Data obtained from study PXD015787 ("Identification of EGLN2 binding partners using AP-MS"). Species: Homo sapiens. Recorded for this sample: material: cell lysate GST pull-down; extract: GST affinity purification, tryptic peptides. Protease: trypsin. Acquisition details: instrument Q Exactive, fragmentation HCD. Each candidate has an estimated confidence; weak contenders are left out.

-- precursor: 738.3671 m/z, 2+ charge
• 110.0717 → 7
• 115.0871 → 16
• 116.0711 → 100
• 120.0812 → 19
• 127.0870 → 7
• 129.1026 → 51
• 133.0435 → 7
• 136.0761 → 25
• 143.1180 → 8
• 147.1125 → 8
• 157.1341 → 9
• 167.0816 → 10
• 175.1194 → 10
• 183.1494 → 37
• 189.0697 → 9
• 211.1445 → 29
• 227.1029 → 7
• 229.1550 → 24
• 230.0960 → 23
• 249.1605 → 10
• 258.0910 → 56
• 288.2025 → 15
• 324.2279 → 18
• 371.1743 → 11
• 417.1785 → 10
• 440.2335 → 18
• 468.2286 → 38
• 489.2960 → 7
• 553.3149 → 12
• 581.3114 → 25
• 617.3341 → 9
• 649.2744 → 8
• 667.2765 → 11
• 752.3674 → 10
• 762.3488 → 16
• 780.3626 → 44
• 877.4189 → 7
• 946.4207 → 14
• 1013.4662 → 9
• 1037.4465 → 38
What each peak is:
mz,ion
116.0711,y1 +P
229.1550,y2 +L
189.0697,b2 +MG
417.1785,b4 +VE
667.2765,b6 +SY
780.3626,b7 +L
877.4189,b8 +P
1037.4465,b9 +C(cam)
211.1445,y2-H2O
324.2279,y3-H2O
762.3488,b7-H2O
752.3674,a7
371.1743,internal-LPC(cam)
468.2286,internal-LPC(cam)P
581.3114,internal-PC(cam)PLL
133.0435,Imm-C(cam)
136.0761,Imm-Y
What it could be:
1. MGVESYLPC(cam)PLLP (confident, 99%)
Mods: carbamidomethylation on C9
Elemental formula: C67H106N14O19S2
Theoretical neutral mass: 1474.7200 Da
Mass error: -0.2 ppm
Bond coverage: 8 of 12
From protein: Prolyl hydroxylase EGLN2 (EGLN2, Q96KS0)
Termini: one end was not made by the enzyme
Order taken from the database: M1-G2, V3-E4, S5-Y6, P10-L11